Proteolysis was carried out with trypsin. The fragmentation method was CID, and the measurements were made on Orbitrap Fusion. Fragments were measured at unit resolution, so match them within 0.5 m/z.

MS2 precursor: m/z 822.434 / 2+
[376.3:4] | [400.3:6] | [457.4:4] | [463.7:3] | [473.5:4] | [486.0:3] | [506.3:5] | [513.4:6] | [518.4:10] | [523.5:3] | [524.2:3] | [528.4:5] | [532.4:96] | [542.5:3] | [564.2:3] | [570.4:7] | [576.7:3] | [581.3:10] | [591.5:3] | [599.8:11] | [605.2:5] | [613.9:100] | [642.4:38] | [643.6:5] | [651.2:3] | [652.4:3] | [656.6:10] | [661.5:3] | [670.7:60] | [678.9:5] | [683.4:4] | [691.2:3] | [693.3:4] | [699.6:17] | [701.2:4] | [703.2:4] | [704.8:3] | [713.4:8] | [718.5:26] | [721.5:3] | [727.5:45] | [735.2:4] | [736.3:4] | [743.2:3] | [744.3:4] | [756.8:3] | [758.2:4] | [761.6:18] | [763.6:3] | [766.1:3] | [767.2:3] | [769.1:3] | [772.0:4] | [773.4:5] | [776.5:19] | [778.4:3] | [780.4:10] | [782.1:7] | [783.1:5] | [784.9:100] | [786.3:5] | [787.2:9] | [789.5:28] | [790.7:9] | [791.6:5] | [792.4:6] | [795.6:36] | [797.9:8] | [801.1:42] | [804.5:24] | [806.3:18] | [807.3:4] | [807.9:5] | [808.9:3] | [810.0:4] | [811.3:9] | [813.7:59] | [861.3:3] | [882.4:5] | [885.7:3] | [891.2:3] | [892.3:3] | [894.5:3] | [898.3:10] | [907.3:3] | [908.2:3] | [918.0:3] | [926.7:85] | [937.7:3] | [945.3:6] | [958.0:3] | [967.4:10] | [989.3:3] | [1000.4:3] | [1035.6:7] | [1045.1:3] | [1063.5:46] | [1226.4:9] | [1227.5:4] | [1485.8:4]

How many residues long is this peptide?
Residue count: 13.

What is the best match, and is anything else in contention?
{"[TMT6plex]-GIGIENIHYLNDG": 0.99}

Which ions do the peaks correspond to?
784.9,b12++
613.9,b9++ or y11-H2O++
532.4,b8++
926.7,b7+
670.7,b10++ or y12-H2O++
813.7,parent-H2O++
1063.5,b8+
727.5,b11++
795.6,b6-H2O+
718.5,y6+
699.6,b5+
581.3,y5+
570.4,b4+
457.4,b3+
542.5,a4+